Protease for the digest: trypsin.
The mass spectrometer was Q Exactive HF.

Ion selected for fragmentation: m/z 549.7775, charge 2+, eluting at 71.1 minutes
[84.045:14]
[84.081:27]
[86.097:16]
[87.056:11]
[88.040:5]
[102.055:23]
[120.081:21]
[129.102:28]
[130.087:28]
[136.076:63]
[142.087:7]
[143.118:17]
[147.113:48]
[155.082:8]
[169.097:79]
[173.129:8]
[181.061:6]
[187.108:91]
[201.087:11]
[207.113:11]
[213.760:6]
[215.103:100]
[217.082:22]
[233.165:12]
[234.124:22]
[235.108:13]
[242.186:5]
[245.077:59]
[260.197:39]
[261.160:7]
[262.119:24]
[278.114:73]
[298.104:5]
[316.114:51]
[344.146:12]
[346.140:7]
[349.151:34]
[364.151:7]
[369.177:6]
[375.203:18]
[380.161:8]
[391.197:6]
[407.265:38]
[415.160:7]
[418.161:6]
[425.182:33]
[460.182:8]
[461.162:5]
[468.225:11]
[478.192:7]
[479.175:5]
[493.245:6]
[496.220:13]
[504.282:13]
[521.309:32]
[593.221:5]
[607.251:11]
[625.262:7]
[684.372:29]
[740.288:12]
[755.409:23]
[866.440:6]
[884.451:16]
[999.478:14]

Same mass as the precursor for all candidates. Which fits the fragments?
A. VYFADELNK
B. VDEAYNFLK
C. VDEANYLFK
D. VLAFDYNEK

B, sequence VDEAYNFLK. Series b and y, matched ions: 3 for A, 11 for B, 8 for C and 2 for D.

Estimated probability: 0.99
Assigned peaks: 84.045 imm E-H2O | 84.081 imm K-NH3 | 86.097 imm L/I | 87.056 imm N | 88.040 imm D | 102.055 imm E | 120.081 imm F | 129.102 y1-H2O | 130.087 y1-NH3 | 136.076 imm Y | 147.113 y1 | 187.108 a2 | 201.087 int EA | 207.113 int AY-CO | 215.103 b2 | 217.082 int DE-CO | 234.124 int NF-CO | 235.108 int AY | 242.186 y2-H2O | 245.077 int DE | 260.197 y2 | 261.160 y4^2+ | 262.119 int NF | 278.114 int YN | 298.104 int DEA-H2O | 316.114 int DEA | 344.146 b3 | 346.140 int EAY-H2O | 349.151 int AYN | 364.151 int EAY | 375.203 int NFL | 407.265 y3 | 425.182 int YNF | 478.192 int EAYN | 479.175 int DEAY | 496.220 int AYNF | 504.282 y4-NH3 | 521.309 y4 | 684.372 y5 | 755.409 y6 | 866.440 y7-H2O | 884.451 y7 | 999.478 y8